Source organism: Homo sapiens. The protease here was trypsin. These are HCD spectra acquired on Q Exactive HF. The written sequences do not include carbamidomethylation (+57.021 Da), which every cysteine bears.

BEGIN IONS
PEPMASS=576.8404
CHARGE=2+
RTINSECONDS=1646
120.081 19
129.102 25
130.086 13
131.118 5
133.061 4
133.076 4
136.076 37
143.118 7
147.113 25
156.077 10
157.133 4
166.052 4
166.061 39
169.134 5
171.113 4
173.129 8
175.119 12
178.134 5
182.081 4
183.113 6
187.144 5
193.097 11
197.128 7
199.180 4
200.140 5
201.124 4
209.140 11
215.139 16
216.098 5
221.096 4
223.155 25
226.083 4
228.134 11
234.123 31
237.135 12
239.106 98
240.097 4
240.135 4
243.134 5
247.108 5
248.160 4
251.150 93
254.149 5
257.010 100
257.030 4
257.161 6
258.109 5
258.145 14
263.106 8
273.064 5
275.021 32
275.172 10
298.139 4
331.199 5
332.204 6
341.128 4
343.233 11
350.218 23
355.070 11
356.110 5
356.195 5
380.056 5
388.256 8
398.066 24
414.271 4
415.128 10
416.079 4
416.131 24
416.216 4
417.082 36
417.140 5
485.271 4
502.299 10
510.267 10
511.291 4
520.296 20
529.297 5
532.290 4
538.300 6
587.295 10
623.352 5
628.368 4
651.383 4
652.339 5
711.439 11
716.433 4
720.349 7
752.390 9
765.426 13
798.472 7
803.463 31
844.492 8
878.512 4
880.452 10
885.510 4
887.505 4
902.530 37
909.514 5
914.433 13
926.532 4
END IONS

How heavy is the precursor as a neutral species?
It comes to 1151.666 Da, via (m/z − 1.00728) × 2.

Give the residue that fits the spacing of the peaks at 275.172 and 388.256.
The gap equals 113.084 and corresponds to leucine or isoleucine (L/I), which has a residue mass of 113.084.

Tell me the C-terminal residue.
Lysine, symbol K.

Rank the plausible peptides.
{"LHVSTINLQK": "99%"}

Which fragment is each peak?
b(2) 251.150 | y(8) 902.530 | y(7) 803.463 | y(1) 147.113 | y(1)-H2O 129.102 | a(2) 223.155 | b(3) 350.218 | y(9)²⁺ 520.296 | y(2)-NH3 258.145 | y(1)-NH3 130.086 | b(7) 765.426 | y(2) 275.172 | y(4) 502.299 | y(3) 388.256 | b(5) 538.300 | y(2)-H2O 257.161 | int NLQ 356.195 | y(6) 716.433 | b(8) 878.512 | int STIN 416.216 | b(6) 651.383 | y(8)-NH3 885.510 | y(9)-H2O²⁺ 511.291 | y(4)-NH3 485.271

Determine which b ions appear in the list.
b2, b3, b5, b6, b7 and b8.

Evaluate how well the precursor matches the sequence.
Calc. m/z 576.8404, error 0.0 ppm.

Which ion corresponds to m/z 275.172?
m/z 275.172 = y(2); the last 2 residues (QK), charge 1+.

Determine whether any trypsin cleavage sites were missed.
Missed cleavages: none.